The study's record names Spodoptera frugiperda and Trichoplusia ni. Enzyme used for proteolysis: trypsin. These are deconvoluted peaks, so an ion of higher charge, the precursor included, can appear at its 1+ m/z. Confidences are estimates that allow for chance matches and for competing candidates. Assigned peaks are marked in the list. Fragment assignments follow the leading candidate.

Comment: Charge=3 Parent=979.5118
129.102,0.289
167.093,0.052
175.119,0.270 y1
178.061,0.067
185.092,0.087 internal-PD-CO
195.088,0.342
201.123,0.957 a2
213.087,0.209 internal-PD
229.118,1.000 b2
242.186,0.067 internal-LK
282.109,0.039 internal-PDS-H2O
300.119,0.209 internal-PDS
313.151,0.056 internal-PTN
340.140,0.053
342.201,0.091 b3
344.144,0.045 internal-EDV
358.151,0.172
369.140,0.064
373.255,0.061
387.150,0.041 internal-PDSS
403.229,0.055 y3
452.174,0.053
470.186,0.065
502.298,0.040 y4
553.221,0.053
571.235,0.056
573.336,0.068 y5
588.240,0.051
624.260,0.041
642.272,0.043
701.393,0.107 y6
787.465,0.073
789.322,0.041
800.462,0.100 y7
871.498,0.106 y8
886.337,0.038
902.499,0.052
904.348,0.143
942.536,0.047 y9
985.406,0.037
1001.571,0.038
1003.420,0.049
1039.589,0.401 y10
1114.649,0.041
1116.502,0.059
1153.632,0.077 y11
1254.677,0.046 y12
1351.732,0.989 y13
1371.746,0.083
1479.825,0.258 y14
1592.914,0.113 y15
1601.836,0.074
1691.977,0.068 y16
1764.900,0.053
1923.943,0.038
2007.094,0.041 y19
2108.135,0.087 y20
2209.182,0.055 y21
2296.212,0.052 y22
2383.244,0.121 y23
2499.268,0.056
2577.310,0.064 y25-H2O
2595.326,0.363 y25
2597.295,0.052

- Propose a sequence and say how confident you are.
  {"DLLPDSSTTAEDVLKPTNPAAVQAVLDR": 0.99}

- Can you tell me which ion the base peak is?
  m/z 229.118 represents b2, namely the first 2 residues (DL), charge 1+.

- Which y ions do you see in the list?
  y1, y3, y4, y5, y6, y7, y8, y9, y10, y11, y12, y13, y14, y15, y16, y19, y20, y21, y22, y23 and y25.